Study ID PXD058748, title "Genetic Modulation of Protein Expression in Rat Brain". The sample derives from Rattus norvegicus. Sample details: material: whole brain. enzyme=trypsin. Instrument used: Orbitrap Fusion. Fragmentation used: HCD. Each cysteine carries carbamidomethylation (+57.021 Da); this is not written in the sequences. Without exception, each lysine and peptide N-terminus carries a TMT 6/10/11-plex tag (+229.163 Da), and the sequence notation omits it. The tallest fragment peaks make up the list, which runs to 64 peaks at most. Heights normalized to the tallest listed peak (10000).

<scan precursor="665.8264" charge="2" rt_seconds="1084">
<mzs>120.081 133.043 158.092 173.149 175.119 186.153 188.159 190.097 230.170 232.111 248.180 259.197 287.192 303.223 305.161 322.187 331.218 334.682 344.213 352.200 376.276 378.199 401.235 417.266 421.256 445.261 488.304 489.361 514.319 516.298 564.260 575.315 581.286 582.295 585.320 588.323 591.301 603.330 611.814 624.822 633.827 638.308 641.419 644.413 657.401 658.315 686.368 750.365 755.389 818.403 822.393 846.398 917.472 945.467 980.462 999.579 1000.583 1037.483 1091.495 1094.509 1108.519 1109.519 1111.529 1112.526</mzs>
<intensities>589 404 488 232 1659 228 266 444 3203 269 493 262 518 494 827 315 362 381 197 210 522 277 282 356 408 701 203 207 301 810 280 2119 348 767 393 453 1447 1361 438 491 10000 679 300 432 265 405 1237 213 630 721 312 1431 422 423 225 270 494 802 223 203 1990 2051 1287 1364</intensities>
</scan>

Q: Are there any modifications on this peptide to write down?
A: Yes. Modification list: oxidation on M6.

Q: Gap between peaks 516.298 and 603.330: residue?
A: The difference is 87.032, which corresponds to serine (S), residue mass 87.032.

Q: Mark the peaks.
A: 175.119 = y_1 +R; 322.187 = y_2 +F; 421.256 = y_3 +V; 581.286 = y_4 +C; 287.192 = b_1 +G; 344.213 = b_2 +G; 445.261 = b_3 +T; 516.298 = b_4 +A; 603.330 = b_5 +S; 750.365 = b_6 +M(ox); 158.092 = y_1-NH3; 305.161 = y_2-NH3; 564.260 = y_4-NH3; 822.393 = y_7-CH4SO; 980.462 = y_9-CH4SO; 585.320 = b_5-H2O; 686.368 = b_6-CH4SO; 846.398 = b_7-CH4SO; 945.467 = b_8-CH4SO; 259.197 = a_1; 417.266 = a_3; 488.304 = a_4; 633.827 = parent-CH4SO^2+; 120.081 = imm. F; 133.043 = imm. C(cam); 230.170 = cleaved tag

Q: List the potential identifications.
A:
#1 GGTASM(ox)CVFR (confidence 99%)

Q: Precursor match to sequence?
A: Since the calculated m/z is 665.8259, the error works out to +0.8 ppm.

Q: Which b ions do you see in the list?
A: b1, b2, b3, b4, b5 and b6.

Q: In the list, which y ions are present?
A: y1, y2, y3 and y4.